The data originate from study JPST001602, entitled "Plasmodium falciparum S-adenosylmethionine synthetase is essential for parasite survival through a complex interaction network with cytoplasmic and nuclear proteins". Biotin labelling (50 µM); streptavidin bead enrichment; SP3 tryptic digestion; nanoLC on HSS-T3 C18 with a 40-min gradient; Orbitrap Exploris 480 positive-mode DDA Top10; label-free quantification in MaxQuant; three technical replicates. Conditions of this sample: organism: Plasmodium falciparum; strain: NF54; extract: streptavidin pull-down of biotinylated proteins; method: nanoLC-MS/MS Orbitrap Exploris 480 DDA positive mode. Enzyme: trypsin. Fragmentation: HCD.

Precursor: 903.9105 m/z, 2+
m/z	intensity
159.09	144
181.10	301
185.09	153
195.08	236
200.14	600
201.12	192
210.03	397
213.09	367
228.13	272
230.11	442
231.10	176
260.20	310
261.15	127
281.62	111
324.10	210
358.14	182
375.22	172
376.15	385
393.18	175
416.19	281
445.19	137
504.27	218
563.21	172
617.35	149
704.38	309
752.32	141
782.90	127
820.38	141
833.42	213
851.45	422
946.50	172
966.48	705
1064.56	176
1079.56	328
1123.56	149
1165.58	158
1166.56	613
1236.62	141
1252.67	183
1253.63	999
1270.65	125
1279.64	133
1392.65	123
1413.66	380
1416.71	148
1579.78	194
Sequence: ETYC(+57.02)SSLDFSLEDLK - very strong, 99%
Mods: carbamidomethylation on C4
Molecular formula: C78H119N17O30S
Intensity explained: 44%
Bond coverage: 11 of 14
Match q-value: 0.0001
Measured neutral mass: 1805.806 Da
Residues the ladder does not order: E1-T2, L14-K15
Fragment matches: 1253.63 [y11], 966.48 [y8], 851.45 [y7], 376.15 [b3-18], 1413.66 [y12], 213.09 [b2-18], 1079.56 [y9], 260.20 [y2], 704.38 [y6], 504.27 [y4], 324.10 [YC(+57.02) internal], 201.12 [SL internal], 231.10 [b2], 375.22 [y3], 617.35 [y5]